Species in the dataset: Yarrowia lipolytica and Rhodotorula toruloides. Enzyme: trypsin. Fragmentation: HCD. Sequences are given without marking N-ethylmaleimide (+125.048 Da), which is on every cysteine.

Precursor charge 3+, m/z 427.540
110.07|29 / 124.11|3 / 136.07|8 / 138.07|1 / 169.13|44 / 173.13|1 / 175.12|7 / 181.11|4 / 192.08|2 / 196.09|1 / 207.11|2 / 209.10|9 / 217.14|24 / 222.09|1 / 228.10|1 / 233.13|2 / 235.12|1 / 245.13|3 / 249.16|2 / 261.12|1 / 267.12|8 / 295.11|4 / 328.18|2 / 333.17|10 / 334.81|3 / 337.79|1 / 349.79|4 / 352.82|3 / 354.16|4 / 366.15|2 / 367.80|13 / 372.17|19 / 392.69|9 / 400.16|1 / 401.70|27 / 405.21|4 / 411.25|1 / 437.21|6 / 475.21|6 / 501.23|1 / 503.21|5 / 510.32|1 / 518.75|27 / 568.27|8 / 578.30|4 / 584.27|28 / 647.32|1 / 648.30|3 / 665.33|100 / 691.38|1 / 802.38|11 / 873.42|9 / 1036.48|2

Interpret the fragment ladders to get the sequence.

Precursor: m/z 427.540; charge: 3+; neutral mass: 1279.598 Da.

y ions in order from the C-terminus, measured from water plus a proton (19.018):
y1 175.12: +156.10 = R
y3 405.21: +230.09 = tentatively E + T, or M + V, order unknown
y4 568.27: +163.06 = Y
y5 665.33: +97.06 = P
y6 802.38: +137.05 = H
y7 873.42: +71.04 = A
y8 1036.48: +163.06 = Y
Gap from the last y ion to MH+: 244.13 = tentatively F + P, or L/I + M, order unknown

What the steps support is <gap 244.13>YAHPY<gap 230.09>R; they leave the rest open.

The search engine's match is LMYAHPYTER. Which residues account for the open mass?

LM weighs 244.125, for the gap of 244.13.
TE weighs 230.090, for the gap of 230.09.
The peptide's calculated mass is 1279.602 Da.

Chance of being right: 99%
Fragment ions: y5 665.33, imm. H 110.07, y9²⁺ 584.27, y6²⁺ 401.70, y8²⁺ 518.75, a2 217.14, int(YAH) 372.17, y6 802.38, y5²⁺ 333.17, int(AH) 209.10, y6-H2O²⁺ 392.69, y7 873.42, imm. Y 136.07, y4 568.27, int(MY-CO) 267.12, y1 175.12, y7²⁺ 437.21, int(MYAH) 503.21, int(AH-CO) 181.11, y3 405.21, int(MY) 295.11, y5-NH3 648.30, b2 245.13, y8 1036.48, int(PY-CO) 233.13, int(MYA) 366.15, int(PY) 261.12, y5-H2O 647.32